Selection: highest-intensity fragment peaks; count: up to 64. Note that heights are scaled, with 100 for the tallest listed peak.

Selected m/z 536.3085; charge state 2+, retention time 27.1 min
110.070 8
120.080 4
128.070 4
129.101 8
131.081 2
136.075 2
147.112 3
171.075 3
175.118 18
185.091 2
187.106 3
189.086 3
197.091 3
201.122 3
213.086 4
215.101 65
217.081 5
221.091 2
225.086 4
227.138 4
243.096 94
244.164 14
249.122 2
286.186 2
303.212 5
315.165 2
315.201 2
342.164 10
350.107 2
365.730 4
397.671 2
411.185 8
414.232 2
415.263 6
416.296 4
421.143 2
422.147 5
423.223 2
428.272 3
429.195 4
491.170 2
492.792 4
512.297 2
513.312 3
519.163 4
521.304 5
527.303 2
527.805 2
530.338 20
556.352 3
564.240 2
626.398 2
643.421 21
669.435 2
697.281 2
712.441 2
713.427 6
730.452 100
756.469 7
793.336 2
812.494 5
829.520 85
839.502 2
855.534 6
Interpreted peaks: {"y1+": 175.118, "y2+": 303.212, "y3+": 416.296, "y4+": 530.338, "y5+": 643.421, "y6+": 730.452, "y6++": 365.730, "y7+": 829.520, "y7++": 415.263, "b2+": 243.096, "b3+": 342.164, "b4+": 429.195, "y2-NH3+": 286.186, "y4-NH3+": 513.312, "y5-NH3+": 626.398, "y6-H2O+": 712.441, "y6-NH3+": 713.427, "y7-NH3+": 812.494, "b2-H2O+": 225.086, "b4-H2O+": 411.185, "a2+": 215.101, "precursor-H2O++": 527.303, "internal VS": 187.106, "internal SL": 201.122, "internal SLN": 315.165, "internal VSLN": 414.232, "precursor-H2O++ M+1": 527.805}
Leading candidate: (+26)-SEVSLNIKR (prob. 60%)
Precursor neutral mass: 1070.602 Da

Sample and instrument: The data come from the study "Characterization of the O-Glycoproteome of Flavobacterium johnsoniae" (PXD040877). The material is from Flavobacterium johnsoniae UW101. Sample details: strain: UW101; material: soluble fraction; extract: SDS-PAGE gel bands, trypsin digest. The sample was digested using trypsin. Spectra from Orbitrap Fusion Lumos.